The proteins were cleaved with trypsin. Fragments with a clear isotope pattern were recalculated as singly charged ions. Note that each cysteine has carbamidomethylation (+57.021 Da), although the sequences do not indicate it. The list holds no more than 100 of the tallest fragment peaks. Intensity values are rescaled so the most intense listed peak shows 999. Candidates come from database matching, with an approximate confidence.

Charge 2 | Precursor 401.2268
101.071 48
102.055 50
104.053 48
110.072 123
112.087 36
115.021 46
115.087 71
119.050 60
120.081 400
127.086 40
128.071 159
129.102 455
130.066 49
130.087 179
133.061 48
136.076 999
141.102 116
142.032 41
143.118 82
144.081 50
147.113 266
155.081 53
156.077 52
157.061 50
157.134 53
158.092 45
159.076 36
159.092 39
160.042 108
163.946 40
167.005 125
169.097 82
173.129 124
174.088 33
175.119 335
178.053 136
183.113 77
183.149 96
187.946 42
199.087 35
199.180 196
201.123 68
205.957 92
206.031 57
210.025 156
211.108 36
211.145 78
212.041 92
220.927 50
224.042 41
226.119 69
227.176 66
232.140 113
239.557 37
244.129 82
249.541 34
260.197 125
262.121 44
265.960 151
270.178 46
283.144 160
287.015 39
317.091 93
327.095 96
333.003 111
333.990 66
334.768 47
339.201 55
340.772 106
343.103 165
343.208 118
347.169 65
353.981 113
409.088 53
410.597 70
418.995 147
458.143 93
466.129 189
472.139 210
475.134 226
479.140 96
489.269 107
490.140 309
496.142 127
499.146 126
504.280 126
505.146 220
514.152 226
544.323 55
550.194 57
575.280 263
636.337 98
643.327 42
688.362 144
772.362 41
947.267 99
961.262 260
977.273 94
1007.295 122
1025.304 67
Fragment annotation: y1 = 175.12, y2 = 232.14, y3 = 347.17, y5 = 575.28, y6 = 688.36, b2 = 227.18, y1-NH3 = 158.09, a2 = 199.18, imm R-NH3 = 112.09
Peptide: ILLDDGR (35%); IILDDGR (35%); LLLDDGR (15%)
Neutral mass: 800.439 Da